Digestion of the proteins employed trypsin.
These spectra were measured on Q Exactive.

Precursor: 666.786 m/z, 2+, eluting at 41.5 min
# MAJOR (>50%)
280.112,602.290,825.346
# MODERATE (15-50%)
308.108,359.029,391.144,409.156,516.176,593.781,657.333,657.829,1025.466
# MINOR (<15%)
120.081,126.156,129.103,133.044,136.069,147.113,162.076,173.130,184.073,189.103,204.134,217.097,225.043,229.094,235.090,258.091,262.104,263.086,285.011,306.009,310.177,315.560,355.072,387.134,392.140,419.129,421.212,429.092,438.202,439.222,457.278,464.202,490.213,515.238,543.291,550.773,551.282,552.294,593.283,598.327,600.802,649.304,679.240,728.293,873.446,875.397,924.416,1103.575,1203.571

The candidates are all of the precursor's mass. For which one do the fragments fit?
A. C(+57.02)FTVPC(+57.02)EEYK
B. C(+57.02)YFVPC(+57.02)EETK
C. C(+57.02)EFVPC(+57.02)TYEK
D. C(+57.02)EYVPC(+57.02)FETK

It's A: C(+57.02)FTVPC(+57.02)EEYK.

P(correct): 0.99
Ions assigned:
Imm-F: 120.08
y1-H2O: 129.10
a1: 133.04
y1: 147.11
internal PC(+57.02): 258.09
a2: 280.11
b2: 308.11
y2: 310.18
internal PC(+57.02)E: 387.13
b3-H2O: 391.14
b3: 409.16
y3-H2O: 421.21
y3: 439.22
b4-H2O: 490.21
internal PC(+57.02)EE: 516.18
internal PC(+57.02)EEY: 679.24
y5: 728.29
y6: 825.35
y7: 924.42
y8: 1025.47